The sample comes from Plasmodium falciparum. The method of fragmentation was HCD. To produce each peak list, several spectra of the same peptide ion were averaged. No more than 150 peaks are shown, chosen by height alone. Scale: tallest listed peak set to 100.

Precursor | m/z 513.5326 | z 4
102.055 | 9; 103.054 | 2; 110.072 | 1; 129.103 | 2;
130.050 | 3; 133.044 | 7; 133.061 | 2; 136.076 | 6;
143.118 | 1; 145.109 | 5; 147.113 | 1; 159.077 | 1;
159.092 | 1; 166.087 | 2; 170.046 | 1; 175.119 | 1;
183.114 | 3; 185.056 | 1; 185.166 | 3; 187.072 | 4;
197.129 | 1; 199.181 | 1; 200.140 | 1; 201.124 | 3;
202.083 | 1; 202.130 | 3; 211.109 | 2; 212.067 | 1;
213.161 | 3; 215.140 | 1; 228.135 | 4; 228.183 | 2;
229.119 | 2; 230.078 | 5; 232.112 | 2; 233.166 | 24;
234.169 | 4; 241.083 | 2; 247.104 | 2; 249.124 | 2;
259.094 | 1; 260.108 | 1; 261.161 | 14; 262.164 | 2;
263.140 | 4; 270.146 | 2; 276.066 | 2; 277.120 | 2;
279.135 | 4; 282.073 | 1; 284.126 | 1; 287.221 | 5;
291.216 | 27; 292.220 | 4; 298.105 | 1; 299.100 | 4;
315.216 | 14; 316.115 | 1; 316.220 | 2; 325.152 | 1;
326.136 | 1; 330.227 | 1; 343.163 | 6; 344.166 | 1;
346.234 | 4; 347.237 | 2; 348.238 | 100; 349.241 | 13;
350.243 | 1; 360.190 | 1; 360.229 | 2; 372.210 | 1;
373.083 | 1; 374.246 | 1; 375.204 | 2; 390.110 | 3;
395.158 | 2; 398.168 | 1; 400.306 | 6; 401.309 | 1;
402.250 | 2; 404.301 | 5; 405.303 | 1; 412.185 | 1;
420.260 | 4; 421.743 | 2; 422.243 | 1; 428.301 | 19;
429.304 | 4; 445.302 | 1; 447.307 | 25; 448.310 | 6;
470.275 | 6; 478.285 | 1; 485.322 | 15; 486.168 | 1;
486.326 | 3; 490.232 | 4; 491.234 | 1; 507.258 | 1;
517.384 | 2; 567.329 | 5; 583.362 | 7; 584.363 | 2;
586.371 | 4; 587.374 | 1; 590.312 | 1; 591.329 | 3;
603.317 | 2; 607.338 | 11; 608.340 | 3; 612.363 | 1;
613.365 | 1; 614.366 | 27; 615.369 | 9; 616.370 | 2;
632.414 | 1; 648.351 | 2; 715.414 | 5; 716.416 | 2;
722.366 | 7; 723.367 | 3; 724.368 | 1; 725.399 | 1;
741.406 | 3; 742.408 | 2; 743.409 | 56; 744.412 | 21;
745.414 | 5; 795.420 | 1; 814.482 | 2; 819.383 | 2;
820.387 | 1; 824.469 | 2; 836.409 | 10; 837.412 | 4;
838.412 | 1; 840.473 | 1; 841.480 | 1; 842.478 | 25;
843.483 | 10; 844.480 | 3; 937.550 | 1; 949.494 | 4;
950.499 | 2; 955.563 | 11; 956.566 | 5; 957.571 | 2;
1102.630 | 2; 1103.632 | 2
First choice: [iTRAQ4plex]-GLLGEEVLFLNDC[Carbamidomethyl]VGK[iTRAQ4plex] (99%)
Mods: an iTRAQ 4-plex tag on the N-terminus, carbamidomethylation on C13 and an iTRAQ 4-plex tag on K16 | Chemical formula: C86[13C]6H151N21[15N]2O27S | Intensity explained: 83% | Cleavages seen: 15 of 15 | Organism: Plasmodium falciparum | Stretches of unproven order: none
What each peak is: 102.055 imm. E, 133.044 imm. C(cam), 145.109 tag ion, 159.077 int GE-CO, 185.166 int VL-CO, 187.072 int GE, 200.140 int LN-CO, 201.124 int EV-CO, 202.083 int ND-CO, 202.130 b1, 211.109 int EV-H2O, 213.161 int VL, 228.135 int LN, 229.119 int EV, 230.078 int ND, 232.112 int C[Carbamidomethyl]V-CO, 233.166 int LF-CO, 234.169 int LF-CO M+1, 241.083 int EE-H2O, 259.094 int EE, 260.108 int C[Carbamidomethyl]V, 261.161 int LF, 262.164 int LF M+1, 276.066 int DC[Carbamidomethyl], 287.221 a2, 291.216 y1, 292.220 y1 M+1, 298.105 int GEE-H2O, 315.216 b2, 316.115 int GEE, 316.220 b2 M+1, 330.227 y2-H2O, 343.163 int LND, 344.166 int LND M+1, 348.238 y2, 349.241 y2 M+1, 350.243 y2 M+2, 360.229 int VLF, 374.246 int LFL, 375.204 int FLN, 390.110 int NDC[Carbamidomethyl], 400.306 a3, 401.309 a3 M+1, 428.301 b3, 429.304 b3 M+1, 447.307 y3, 448.310 y3 M+1, 485.322 b4, 486.326 b4 M+1, 490.232 int FLND, 491.234 int FLND M+1, 586.371 a5, 587.374 a5 M+1, 590.312 y4-NH3, 607.338 y4, 608.340 y4 M+1, 614.366 b5, 615.369 b5 M+1, 616.370 b5 M+2, 715.414 a6, 716.416 a6 M+1, 722.366 y5, 723.367 y5 M+1, 724.368 y5 M+2, 725.399 b6-H2O, 743.409 b6, 744.412 b6 M+1, 745.414 b6 M+2, 814.482 a7, 819.383 y6-NH3, 820.387 y6-NH3 M+1, 824.469 b7-H2O, 836.409 y6, 837.412 y6 M+1, 838.412 y6 M+2, 842.478 b7, 843.483 b7 M+1, 844.480 b7 M+2, 937.550 b8-H2O, 949.494 y7, 950.499 y7 M+1, 955.563 b8, 956.566 b8 M+1, 957.571 b8 M+2, 1102.630 b9, 1103.632 b9 M+1